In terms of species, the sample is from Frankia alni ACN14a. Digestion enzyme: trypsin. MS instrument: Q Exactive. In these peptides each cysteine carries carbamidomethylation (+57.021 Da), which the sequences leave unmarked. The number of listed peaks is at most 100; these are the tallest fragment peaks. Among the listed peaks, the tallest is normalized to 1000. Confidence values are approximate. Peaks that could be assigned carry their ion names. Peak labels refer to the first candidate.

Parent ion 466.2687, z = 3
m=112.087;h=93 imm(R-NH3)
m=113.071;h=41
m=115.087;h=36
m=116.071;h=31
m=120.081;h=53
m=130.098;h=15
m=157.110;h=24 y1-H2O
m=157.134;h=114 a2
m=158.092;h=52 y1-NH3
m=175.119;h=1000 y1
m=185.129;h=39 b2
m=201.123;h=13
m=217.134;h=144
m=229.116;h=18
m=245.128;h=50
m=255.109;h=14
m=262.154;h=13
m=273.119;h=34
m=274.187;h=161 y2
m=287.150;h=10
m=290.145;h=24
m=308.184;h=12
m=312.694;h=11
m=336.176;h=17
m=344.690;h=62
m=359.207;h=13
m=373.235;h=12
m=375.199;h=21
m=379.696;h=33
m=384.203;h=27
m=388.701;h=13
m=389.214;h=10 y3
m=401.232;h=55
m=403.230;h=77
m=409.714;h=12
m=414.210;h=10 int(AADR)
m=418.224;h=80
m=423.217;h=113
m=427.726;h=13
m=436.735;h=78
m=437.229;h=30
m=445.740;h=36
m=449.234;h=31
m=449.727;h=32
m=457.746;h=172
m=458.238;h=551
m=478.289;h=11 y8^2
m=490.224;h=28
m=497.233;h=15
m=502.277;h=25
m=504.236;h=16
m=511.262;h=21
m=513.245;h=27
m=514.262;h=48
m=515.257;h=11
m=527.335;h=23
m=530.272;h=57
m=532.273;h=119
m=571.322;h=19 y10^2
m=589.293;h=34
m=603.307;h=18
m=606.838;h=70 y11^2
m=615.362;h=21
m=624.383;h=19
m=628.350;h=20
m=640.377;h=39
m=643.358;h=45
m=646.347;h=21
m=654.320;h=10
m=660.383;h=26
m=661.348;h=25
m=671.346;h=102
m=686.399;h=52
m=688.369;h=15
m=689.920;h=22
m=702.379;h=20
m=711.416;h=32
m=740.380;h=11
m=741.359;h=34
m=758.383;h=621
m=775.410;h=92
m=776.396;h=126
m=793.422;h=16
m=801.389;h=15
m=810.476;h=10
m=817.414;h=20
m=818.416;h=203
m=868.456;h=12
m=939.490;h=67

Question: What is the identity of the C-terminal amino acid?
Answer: Arginine, symbol R.

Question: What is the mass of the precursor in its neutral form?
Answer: Using (m/z − 1.00728) × 3, the mass is 1395.784 Da.

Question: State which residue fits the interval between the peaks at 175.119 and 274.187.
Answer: Measured gap 99.068 versus residue mass 99.068: a match to valine (V).

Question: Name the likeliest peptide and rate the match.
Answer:
* ALAADRPTVLDVR, 0.95

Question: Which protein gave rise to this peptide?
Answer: Pyruvate dehydrogenase (FRAAL1802, Q0RPS6), residues 532 to 544.

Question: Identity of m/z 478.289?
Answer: That peak, m/z 478.289, is y8^2: the last 8 residues (RPTVLDVR), charge 2+.

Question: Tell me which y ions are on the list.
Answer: y1, y2, y3, y8, y10 and y11.

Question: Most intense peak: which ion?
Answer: At m/z 175.119 the ion is y1, which denotes the last residue (R), charge 1+.